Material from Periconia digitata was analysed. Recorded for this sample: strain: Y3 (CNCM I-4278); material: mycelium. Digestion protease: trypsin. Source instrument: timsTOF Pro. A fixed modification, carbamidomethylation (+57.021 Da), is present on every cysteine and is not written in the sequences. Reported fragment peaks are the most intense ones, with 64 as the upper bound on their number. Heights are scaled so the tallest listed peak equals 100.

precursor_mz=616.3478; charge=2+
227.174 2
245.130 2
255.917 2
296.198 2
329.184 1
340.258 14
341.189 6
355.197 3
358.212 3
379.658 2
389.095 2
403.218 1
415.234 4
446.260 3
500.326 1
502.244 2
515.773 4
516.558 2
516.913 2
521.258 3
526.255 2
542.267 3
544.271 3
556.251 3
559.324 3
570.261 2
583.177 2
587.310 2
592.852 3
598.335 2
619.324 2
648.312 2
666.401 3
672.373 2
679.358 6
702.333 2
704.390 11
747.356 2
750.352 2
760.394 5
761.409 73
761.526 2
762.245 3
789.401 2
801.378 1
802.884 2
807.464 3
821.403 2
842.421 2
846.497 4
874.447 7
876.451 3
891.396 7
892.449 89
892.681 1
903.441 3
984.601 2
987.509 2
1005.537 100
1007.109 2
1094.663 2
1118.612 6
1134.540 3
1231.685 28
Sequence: IILMGSITGQAK, probability 90%
Mods: none; Monoisotopic mass: 1230.7006 Da; Error: -15.9 ppm; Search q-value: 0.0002; Organism: Periconia digitata; Measured neutral mass: 1230.681 Da
Interpreted peaks: y7 704.390, y8 761.409, y9 892.449, y10 1005.537, y11 1118.612, b2 227.174, b3 340.258, y3-17 329.184, y9-18 874.447, internal LM 245.130, internal ILM 358.212, internal ILMG 415.234